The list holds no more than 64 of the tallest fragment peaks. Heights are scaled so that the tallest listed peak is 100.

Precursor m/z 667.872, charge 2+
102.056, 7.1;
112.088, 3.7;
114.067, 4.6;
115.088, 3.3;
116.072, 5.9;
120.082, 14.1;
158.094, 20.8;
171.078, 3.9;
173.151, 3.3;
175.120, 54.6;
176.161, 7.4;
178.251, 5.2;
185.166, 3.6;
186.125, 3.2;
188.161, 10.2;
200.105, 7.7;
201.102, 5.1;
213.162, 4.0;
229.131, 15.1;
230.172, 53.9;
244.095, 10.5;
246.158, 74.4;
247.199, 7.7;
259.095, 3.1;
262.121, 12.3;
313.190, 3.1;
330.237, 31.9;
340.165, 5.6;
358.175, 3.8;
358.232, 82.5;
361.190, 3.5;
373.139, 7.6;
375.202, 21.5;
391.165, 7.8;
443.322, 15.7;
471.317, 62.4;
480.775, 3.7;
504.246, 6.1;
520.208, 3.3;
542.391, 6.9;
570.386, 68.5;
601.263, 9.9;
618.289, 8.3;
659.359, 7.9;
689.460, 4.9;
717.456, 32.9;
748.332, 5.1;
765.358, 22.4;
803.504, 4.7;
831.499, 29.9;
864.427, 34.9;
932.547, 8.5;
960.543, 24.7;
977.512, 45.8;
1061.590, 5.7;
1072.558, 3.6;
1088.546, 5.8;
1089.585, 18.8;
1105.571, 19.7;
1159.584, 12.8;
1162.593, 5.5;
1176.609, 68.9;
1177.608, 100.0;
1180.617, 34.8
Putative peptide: (tmt)-QIVFNEEAR - confident
Monoisotopic mass: 1333.7193 Da | Explained intensity: 73% | Backbone bonds with an ion: 8 of 8 | Protein: Chaperonin GroEL (groEL, B8FNT7) | Protein positions: 4-12 | Protein's organism: Desulfitobacterium hafniense | Stretches of unproven order: none
Interpreted peaks: b1 358.232; y2 246.158; b3 570.386; b2 471.317; y1 175.120; whole tag 230.172; y8 977.512; y7 864.427; b4 717.456; a1 330.237; b5 831.499; b6 960.543; y6 765.358; y3 375.202; y1-NH3 158.094; b7 1089.585; a2 443.322; y2-NH3 229.131; Imm-F 120.082; int(FN) 262.121; int(NE) 244.095; y5-NH3 601.263; a6 932.547; y5 618.289; precursor-NH3^2+ 659.359; int(FNE) 391.165; int(NEE) 373.139; Imm-E 102.056; a3 542.391; y4 504.246; a7 1061.590; y6-NH3 748.332; a4 689.460; a5 803.504; int(IV) 213.162; y3-NH3 358.175; Imm-R-NH3 112.088; int(IV-CO) 185.166; b7-NH3 1072.558; int(VFN) 361.190; int(FNEE) 520.208; int(EE) 259.095

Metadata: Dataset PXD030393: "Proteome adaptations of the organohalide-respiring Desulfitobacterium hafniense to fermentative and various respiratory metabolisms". The material is from Desulfitobacterium hafniense DCB-2. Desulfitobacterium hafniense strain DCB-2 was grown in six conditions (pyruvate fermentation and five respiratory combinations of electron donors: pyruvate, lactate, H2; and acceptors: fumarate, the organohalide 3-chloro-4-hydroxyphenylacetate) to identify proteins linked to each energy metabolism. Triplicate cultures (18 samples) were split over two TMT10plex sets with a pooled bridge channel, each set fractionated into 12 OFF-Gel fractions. The sample: strain: DCB-2; material: cells; extract: OFF-Gel peptide fraction; fraction: 02. Protease used: trypsin. Setup: Orbitrap Fusion Lumos, HCD.